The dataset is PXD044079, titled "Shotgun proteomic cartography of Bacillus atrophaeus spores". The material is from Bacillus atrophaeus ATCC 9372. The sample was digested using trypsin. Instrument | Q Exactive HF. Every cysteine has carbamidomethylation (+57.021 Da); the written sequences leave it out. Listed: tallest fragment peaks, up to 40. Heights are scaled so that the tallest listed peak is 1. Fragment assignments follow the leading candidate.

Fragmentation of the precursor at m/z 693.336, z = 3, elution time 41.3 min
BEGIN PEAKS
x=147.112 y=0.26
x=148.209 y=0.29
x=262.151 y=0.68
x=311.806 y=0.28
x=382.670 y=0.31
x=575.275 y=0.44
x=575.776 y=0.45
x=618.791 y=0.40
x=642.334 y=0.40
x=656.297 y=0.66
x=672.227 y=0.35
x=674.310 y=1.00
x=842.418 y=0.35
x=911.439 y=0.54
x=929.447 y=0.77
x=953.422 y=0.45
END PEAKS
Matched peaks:
- 147.112: y1
- 953.422: y8
- 575.275: y10 2+
- 618.791: y11 2+
- 642.334: b6
- 842.418: b8
- 929.447: b9
- 674.310: y12-H2O 2+
- 911.439: b9-H2O
- 575.776: y10 2+ isotope
Peptide candidates:
1) KDGEVLAESPVTAKDDM[+15.9949]EK [90%]
Mods: oxidation on M17
Monoisotopic mass: 2076.9885 Da
Backbone bonds with an ion: 5 of 18
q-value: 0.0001
Source protein: serine-type D-Ala-D-Ala carboxypeptidase (BATR1942_10020, A0ABM5LYH5)
Location: 353-371
Order taken from the database: K1-L6, A7-E8, P10-V11, T12-E18